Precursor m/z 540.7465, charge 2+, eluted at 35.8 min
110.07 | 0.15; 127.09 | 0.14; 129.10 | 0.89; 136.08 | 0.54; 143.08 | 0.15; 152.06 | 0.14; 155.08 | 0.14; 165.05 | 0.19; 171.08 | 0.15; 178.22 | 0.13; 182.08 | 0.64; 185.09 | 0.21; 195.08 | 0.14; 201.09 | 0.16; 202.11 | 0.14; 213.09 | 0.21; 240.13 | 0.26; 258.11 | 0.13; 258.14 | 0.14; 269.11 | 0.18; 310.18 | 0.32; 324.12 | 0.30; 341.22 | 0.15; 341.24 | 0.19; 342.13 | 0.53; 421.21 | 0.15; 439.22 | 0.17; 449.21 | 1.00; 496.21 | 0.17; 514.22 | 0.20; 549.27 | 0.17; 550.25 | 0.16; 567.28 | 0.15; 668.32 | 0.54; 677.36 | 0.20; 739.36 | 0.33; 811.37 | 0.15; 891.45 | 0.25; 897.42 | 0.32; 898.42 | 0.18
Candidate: (-17.03)-QTEATQEKY
Reliability: very high
Not ruled out: none
Modified residues: cyclisation to pyroglutamate on the N-terminus
Molecular formula: C46H69N11O19
Precursor error: +1.2 ppm
Matched intensity: 54%
Order not fixed by the main ion series: Q1-T2
Fragment matches:
m/z 182.08: y1
m/z 668.32: y5
m/z 136.08: imm. Y
m/z 342.13: b3
m/z 739.36: y6
m/z 310.18: y2
m/z 324.12: b3-H2O
m/z 240.13: internal EK-H2O
m/z 213.09: b2
m/z 185.09: a2
m/z 514.22: b5
m/z 496.21: b5-H2O
m/z 439.22: y3
m/z 549.27: y4-H2O
m/z 201.09: internal EA
m/z 550.25: y4-NH3
m/z 567.28: y4
m/z 421.21: y3-H2O
m/z 258.14: internal EK
m/z 195.08: b2-H2O
m/z 258.11: internal QE

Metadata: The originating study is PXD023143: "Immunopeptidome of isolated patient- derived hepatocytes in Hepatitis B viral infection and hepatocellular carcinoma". Sample from Homo sapiens. Experimental condition: extract: HLA-I bound peptides (immunoprecipitation). Keep in mind that nobody digested this sample with a protease before measuring it. Acquired on Orbitrap Fusion Lumos with HCD.